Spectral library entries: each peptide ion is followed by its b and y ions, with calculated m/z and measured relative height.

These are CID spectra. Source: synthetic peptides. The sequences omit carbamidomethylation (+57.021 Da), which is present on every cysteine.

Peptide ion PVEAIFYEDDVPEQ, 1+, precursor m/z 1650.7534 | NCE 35
1. 510.292	30 <b5>
2. 657.361	60 <b6>
3. 820.424	60 <b7>
4. 949.467	90 <b8>
5. 1064.494	120 <b9>
6. 1141.468	20 <y9>
7. 1179.520	320 <b10>
8. 1278.589	999 <b11>
9. 1504.684	60 <b13>

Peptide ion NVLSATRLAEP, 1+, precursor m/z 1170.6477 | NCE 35
1. 742.421	70 <b7>
2. 844.452	20 <y8>
3. 855.505	30 <b8>
4. 926.542	80 <b9>
5. 957.536	10 <y9>
6. 1055.584	999 <b10>
7. 1056.605	110 <y10>

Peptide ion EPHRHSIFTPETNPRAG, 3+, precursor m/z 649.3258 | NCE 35
1. 227.103	10 <b2>
2. 329.164	20 <b5²⁺>
3. 364.162	150 <b3>
4. 372.680	20 <b6²⁺>
5. 400.230	90 <y4>
6. 421.212	539 <y8²⁺>
7. 429.222	40 <b7²⁺>
8. 471.736	140 <y9²⁺>
9. 502.757	80 <b8²⁺>
10. 514.273	60 <y5>
11. 520.263	20 <b4>
12. 553.281	190 <b9²⁺>
13. 601.812	30 <y11²⁺>
14. 615.321	170 <y6>
15. 657.322	70 <b5>
16. 666.328	20 <b11²⁺>
17. 713.857	20 <y13²⁺>
18. 716.852	20 <b12²⁺>
19. 744.354	70 <b6>
20. 773.873	30 <b13²⁺>
21. 791.908	80 <y14²⁺>
22. 841.416	999 <y8>
23. 857.438	10 <b7>
24. 860.437	60 <y15²⁺>
25. 942.464	200 <y9>
26. 1004.506	20 <b8>
27. 1089.532	190 <y10>
28. 1105.554	20 <b9>
29. 1202.607	20 <b10>

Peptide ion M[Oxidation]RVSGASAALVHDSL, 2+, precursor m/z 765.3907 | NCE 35
1. 424.208	47 <b9²⁺>
2. 471.220	468 <y4>
3. 480.750	78 <b10²⁺>
4. 530.284	31 <b11²⁺>
5. 570.288	203 <y5>
6. 598.814	343 <b12²⁺>
7. 618.303	47 <b6>
8. 656.327	952 <b13²⁺>
9. 683.372	94 <y6>
10. 699.843	437 <b14²⁺>
11. 705.335	31 <b7>
12. 754.409	47 <y7>
13. 776.372	62 <b8>
14. 825.446	31 <y8>
15. 847.409	172 <b9>
16. 912.479	47 <y9>
17. 960.493	421 <b10>
18. 1040.537	16 <y11>
19. 1059.562	999 <b11>
20. 1127.569	16 <y12>
21. 1226.638	31 <y13>

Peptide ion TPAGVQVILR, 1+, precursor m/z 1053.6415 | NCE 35
1. 327.166	30 <b4>
2. 401.287	70 <y3>
3. 426.235	110 <b5>
4. 500.355	120 <y4>
5. 554.293	140 <b6>
6. 628.414	110 <y5>
7. 653.362	470 <b7>
8. 727.482	60 <y6>
9. 766.446	619 <b8>
10. 784.504	390 <y7>
11. 855.541	999 <y8>
12. 879.530	400 <b9>
13. 952.594	529 <y9>

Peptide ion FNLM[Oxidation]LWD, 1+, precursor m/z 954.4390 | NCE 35
1. 375.203	30 <b3>
2. 522.238	120 <b4>
3. 580.244	40 <y4>
4. 635.322	430 <b5>
5. 693.328	60 <y5>
6. 821.401	999 <b6>

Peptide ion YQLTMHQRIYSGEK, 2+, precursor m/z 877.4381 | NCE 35
1. 276.155	10 <y2>
2. 292.129	160 <b2>
3. 333.177	90 <y3>
4. 405.213	70 <b3>
5. 420.209	280 <y4>
6. 506.261	50 <b4>
7. 529.764	60 <b8²⁺>
8. 559.291	30 <y9²⁺>
9. 583.272	250 <y5>
10. 586.306	90 <b9²⁺>
11. 624.811	30 <y10²⁺>
12. 637.301	40 <b5>
13. 667.837	230 <b10²⁺>
14. 675.335	220 <y11²⁺>
15. 696.356	130 <y6>
16. 711.353	90 <b11²⁺>
17. 731.877	519 <y12²⁺>
18. 739.864	120 <b12²⁺>
19. 774.360	170 <b6>
20. 795.906	130 <y13²⁺>
21. 804.385	999 <b13²⁺>
22. 852.457	350 <y7>
23. 902.419	130 <b7>
24. 980.516	320 <y8>
25. 1058.520	220 <b8>
26. 1117.575	609 <y9>
27. 1171.604	270 <b9>
28. 1248.615	230 <y10>
29. 1334.667	490 <b10>
30. 1349.663	250 <y11>
31. 1421.699	60 <b11>
32. 1462.747	160 <y12>
33. 1478.721	50 <b12>
34. 1590.806	20 <y13>
35. 1607.763	60 <b13>

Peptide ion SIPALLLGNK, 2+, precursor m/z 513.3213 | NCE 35
1. 201.123	60 <b2>
2. 318.177	30 <y3>
3. 413.263	999 <y8²⁺>
4. 431.261	20 <y4>
5. 482.297	20 <b5>
6. 544.345	20 <y5>
7. 595.381	30 <b6>
8. 657.429	10 <y6>
9. 708.465	20 <b7>
10. 825.519	340 <y8>

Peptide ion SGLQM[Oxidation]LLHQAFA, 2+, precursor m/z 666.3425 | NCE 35
1. 237.123	128 <y2>
2. 308.160	11 <y3>
3. 386.203	21 <b4>
4. 400.227	11 <y7²⁺>
5. 436.219	53 <y4>
6. 448.737	21 <b8²⁺>
7. 473.744	11 <y8²⁺>
8. 512.766	74 <b9²⁺>
9. 533.239	85 <b5>
10. 537.774	32 <y9²⁺>
11. 548.284	839 <b10²⁺>
12. 573.278	542 <y5>
13. 594.316	42 <y10²⁺>
14. 621.819	999 <b11²⁺>
15. 622.826	819 <y11²⁺>
16. 646.323	85 <b6>
17. 686.362	85 <y6>
18. 759.407	159 <b7>
19. 799.446	74 <y7>
20. 896.466	128 <b8>
21. 946.482	234 <y8>
22. 1024.524	64 <b9>
23. 1074.540	11 <y9>
24. 1095.562	542 <b10>